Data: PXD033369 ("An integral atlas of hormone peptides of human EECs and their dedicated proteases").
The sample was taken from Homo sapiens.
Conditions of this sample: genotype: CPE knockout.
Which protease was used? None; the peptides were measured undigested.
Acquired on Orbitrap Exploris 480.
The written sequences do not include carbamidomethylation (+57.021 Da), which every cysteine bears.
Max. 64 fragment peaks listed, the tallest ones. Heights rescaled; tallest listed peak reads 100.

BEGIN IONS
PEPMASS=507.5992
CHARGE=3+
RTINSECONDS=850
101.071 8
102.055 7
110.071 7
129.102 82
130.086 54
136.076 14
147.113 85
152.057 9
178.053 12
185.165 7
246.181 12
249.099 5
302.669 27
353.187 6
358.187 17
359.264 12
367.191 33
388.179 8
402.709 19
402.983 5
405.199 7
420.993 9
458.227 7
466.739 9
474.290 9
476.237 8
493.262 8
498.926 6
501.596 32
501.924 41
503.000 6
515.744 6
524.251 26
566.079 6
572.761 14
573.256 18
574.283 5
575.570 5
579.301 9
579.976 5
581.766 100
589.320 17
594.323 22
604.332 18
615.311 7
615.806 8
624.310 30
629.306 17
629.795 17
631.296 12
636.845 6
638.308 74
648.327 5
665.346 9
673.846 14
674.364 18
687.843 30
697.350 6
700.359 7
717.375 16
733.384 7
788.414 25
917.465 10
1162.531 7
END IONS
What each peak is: 147.113 = y1 +K, 246.181 = y2 +V, 359.264 = y3 +L, 474.290 = y4 +D, 589.320 = y5 +D, 717.375 = y6 +Q, 788.414 = y7 +A, 917.465 = y8 +E, 636.845 = y11(2+) +RAK, 249.099 = b2 +(pyro)-QH, 405.199 = b3 +R, 476.237 = b4 +A, 604.332 = b5 +K, 302.669 = b5(2+), 367.191 = b6(2+) +E, 402.709 = b7(2+) +A, 466.739 = b8(2+) +Q, 524.251 = b9(2+) +D, 1162.531 = b10 +D, 581.766 = b10(2+), 638.308 = b11(2+) +L, 687.843 = b12(2+) +V, 129.102 = y1-18, 130.086 = y1-17, 700.359 = y6-17, 458.227 = b4-18, 358.187 = b6-18(2+), 515.744 = b9-17(2+), 572.761 = b10-18(2+), 573.256 = b10-17(2+), 629.306 = b11-18(2+), 629.795 = b11-17(2+), 501.596 = precursor-18(3+), 501.924 = precursor-17(3+), 101.071 = immonium Q, 102.055 = immonium E, 110.071 = immonium H
Top candidate: (pyro)-QHRAKEAQDDLVK
Chance of being right: 0.99
Alternative assignments: -
Formula: C64H105N21O22
Monoisotopic mass: 1519.7743 Da
Precursor error: +1.0 ppm
Explained intensity: 78%
Species: Homo sapiens
Neutral mass: 1519.776 Da